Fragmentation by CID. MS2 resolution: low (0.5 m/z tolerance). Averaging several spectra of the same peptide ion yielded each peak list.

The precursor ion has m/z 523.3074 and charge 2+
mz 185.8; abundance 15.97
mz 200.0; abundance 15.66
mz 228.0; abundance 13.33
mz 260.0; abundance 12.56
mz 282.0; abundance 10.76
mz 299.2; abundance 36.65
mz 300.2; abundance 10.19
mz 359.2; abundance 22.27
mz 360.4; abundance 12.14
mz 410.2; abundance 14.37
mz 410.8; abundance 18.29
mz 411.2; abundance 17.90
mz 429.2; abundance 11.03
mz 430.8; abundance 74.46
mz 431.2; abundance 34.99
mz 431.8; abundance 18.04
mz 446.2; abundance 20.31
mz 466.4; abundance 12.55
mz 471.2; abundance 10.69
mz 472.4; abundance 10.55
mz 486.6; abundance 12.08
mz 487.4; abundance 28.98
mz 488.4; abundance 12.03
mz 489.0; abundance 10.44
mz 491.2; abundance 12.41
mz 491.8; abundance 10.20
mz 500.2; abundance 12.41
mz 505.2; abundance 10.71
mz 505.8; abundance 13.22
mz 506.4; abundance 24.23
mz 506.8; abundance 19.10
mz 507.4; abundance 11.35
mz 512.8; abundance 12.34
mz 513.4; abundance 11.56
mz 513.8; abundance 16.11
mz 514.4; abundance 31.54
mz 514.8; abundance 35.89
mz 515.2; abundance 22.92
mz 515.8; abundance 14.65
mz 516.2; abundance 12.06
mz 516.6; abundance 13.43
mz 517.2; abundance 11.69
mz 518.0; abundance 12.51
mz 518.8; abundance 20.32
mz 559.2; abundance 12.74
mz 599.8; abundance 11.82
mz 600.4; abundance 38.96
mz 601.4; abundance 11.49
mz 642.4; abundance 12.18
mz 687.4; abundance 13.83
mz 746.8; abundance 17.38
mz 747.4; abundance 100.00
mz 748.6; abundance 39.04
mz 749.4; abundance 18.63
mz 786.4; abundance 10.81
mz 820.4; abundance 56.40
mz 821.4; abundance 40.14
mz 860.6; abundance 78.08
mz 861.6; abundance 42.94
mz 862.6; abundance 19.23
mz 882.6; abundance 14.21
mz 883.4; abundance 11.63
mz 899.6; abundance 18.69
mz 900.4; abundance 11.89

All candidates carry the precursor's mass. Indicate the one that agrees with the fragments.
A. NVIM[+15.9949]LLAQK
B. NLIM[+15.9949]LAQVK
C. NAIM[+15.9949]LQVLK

Best fit: C
Matching b and y ions: 3 for A, 6 for B and 15 for C.

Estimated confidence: secure, 99%
Marked peaks: b3 = 299.2 | y3 = 359.2 | b4-NH3 = 429.2 | y7++ = 430.8 | b4 = 446.2 | y8++ = 466.4 | y4 = 487.4 | y4 isotope = 488.4 | parent-H2O++ = 514.8 | b5 = 559.2 | y5 = 600.4 | y5 isotope = 601.4 | b6 = 687.4 | y6 = 747.4 | y6 isotope = 748.6 | b7 = 786.4 | y7 = 860.6 | y7 isotope = 861.6 | b8 = 899.6 | b8 isotope = 900.4